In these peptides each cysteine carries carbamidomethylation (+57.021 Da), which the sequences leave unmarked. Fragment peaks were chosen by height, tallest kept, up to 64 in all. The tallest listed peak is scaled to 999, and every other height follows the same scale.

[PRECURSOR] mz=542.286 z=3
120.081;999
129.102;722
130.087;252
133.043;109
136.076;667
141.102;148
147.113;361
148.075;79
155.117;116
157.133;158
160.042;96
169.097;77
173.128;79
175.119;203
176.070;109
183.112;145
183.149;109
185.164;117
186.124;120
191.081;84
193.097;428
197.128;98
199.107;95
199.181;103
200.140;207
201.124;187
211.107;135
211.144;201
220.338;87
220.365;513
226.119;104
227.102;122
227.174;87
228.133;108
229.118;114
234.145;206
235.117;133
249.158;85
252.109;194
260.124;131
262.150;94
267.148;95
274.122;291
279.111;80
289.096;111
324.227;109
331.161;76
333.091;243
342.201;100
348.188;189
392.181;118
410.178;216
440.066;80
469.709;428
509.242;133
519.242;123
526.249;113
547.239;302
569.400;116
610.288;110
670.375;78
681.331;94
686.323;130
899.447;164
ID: HNTGHLYDLLINSK
Conf.: very strong
Modifications: none
Chemical formula: C72H113N21O22
Monoisotopic mass: 1623.8369 Da
Matched intensity: 37%
Bond coverage: 8 of 13
Protein match: Uncharacterized protein (PF3D7_0520800, A0A5K1K8L5)
Position in protein: 1901-1914
Measured neutral mass: 1623.836 Da
Residues the ladder does not order: H1-N2, T3-G4, L6-D8
Explained peaks: y1-H2O = 129.102 | Imm-Y = 136.076 | b8²⁺ = 469.709 | y1 = 147.113 | b5 = 547.239 | b5²⁺ = 274.122 | y1-NH3 = 130.087 | b4 = 410.178 | y2 = 234.145 | b2 = 252.109 | y3 = 348.188 | a5 = 519.242 | int(LYD) = 392.181 | b9²⁺ = 526.249 | int(DLL) = 342.201 | y3-NH3 = 331.161

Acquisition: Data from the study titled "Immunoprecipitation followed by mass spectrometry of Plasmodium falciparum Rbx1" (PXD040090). Derived from Plasmodium falciparum 3D7. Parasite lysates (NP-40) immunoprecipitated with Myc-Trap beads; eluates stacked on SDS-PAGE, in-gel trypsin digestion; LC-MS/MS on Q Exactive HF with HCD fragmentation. Sample conditions: genotype: episomal PfRbx1-myc expression; treatment: Myc-Trap immunoprecipitation; extract: anti-Myc immunoprecipitate eluate. The proteins underwent trypsin digestion. The instrument in this experiment was Q Exactive HF; ions were fragmented by HCD.